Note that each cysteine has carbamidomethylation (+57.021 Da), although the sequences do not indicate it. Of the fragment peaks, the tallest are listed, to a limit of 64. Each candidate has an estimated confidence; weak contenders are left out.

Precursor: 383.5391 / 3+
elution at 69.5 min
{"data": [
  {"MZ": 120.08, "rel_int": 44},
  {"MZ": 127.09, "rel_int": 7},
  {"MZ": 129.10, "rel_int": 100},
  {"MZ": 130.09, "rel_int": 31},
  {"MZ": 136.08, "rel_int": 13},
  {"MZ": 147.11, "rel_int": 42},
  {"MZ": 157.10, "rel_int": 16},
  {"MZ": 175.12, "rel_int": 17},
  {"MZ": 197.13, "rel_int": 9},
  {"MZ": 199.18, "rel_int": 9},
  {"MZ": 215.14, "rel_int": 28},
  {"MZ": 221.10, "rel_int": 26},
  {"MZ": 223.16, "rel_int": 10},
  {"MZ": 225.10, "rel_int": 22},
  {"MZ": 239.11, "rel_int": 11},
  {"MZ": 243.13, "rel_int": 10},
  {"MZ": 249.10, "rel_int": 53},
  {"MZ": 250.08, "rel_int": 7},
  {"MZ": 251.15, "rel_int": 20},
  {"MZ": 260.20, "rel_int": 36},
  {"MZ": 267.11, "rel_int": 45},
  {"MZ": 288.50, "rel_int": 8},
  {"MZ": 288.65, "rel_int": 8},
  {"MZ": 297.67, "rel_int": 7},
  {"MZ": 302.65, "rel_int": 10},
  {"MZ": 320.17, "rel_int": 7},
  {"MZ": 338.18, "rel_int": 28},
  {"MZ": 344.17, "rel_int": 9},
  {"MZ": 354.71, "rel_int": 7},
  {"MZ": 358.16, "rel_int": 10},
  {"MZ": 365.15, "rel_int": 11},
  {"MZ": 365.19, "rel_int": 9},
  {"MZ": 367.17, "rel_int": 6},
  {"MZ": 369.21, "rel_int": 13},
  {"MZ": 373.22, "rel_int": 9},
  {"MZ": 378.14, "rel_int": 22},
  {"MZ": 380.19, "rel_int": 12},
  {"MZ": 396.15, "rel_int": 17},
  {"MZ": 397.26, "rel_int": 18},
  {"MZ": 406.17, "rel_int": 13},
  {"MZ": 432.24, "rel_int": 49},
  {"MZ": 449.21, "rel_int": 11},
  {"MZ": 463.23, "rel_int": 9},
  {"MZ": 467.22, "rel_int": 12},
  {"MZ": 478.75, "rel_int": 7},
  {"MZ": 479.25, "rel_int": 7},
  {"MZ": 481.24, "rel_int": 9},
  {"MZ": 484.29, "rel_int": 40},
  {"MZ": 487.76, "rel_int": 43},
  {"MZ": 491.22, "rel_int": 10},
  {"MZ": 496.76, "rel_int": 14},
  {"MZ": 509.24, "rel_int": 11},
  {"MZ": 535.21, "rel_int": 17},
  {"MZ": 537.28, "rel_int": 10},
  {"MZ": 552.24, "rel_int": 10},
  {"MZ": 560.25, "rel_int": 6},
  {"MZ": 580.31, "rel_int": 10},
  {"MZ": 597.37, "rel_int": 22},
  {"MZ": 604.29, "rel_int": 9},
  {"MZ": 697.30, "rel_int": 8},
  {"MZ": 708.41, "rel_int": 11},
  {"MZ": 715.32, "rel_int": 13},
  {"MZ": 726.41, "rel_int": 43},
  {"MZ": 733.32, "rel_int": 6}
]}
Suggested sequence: [Carbamyl]-LEHEISHLK (0.99)
PTMs: carbamylation on the N-terminus
Elemental formula: C50H81N15O16
Calculated mass: 1147.5986 Da
Bonds covered: 8 of 8
Taxon: Homo sapiens
Residues whose order the peaks leave open: none
Ion assignments: 129.10 = a1, 130.09 = y1-NH3, 147.11 = y1, 157.10 = b1, 215.14 = int(EI-CO), 223.16 = int(HL-CO), 225.10 = int(SH), 239.11 = int(EH-CO), 243.13 = int(EI), 249.10 = int(EH-H2O), 251.15 = int(HL), 260.20 = y2, 267.11 = int(EH), 288.50 = y7+++, 320.17 = int(ISH-H2O), 338.18 = int(ISH), 354.71 = y6-H2O++, 378.14 = int(EHE-H2O), 380.19 = int(HEI), 396.15 = int(EHE), 397.26 = y3, 432.24 = y7++, 467.22 = int(HEIS), 484.29 = y4, 487.76 = y8-H2O++, 496.76 = y8++, 509.24 = int(EHEI), 552.24 = b4, 597.37 = y5, 708.41 = y6-H2O, 726.41 = y6

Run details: Sample source (organism): Homo sapiens. HEK293 protein digest; peptides focused on 7 cm IPG strips (pH 3-10 linear or other gradients), strips cut into pieces, peptides eluted and analysed by LC-MS/MS on a Q Exactive. Conditions of this sample: run type: fraction series; strain: HEK293; material: cells; dose: 250 µg peptide; fraction: 03. Peptides were generated by digestion with trypsin. Fragmentation used: HCD.